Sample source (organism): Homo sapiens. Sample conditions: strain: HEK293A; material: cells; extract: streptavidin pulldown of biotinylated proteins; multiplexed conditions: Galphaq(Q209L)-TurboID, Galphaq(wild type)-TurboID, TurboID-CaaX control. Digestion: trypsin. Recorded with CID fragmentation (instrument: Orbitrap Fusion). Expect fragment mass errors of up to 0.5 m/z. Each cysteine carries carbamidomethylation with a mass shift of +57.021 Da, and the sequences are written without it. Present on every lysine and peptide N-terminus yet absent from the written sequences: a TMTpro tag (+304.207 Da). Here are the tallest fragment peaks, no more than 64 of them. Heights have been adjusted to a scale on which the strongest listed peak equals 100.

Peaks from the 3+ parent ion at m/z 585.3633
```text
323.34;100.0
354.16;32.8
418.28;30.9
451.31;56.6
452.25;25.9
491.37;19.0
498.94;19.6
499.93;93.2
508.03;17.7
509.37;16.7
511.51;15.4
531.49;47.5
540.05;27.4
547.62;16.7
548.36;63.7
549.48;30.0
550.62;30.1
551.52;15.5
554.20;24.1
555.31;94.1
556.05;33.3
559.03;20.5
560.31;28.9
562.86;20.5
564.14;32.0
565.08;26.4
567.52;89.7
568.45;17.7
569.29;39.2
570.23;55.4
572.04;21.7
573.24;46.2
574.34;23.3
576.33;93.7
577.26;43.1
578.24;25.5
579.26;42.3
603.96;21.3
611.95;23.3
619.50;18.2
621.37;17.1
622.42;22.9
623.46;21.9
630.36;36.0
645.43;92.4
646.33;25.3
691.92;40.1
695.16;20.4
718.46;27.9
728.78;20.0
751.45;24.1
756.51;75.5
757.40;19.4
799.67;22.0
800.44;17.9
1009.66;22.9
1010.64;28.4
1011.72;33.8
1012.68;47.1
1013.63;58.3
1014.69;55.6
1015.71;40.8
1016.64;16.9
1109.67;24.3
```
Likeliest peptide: LLPGAPQQPPK (confident)
Mods: only the fixed ones; Chemical formula: C69[13C]14H138N16[15N]4O20; Precursor mass error: -3.8 ppm; Share of listed intensity explained: 34%; Backbone bonds with an ion: 7 of 10; Protein match: Synaptojanin-2 (SYNJ2, O15056); Position in protein: 1144-1154; Species: Homo sapiens; Observed mass: 1753.068 Da; Order not fixed by the main ion series: G4-A5, P6-Q8
Peak identities: {"y3(2+)": 323.34, "b1": 418.28, "y1": 451.31, "y6(2+)": 499.93, "b2": 531.49, "y2": 548.36, "y2 iso1": 549.48, "b8(2+)": 555.31, "y8(2+)": 564.14, "y3": 645.43, "y3 iso1": 646.33, "b5": 756.51, "b5 iso1": 757.40, "b8": 1109.67}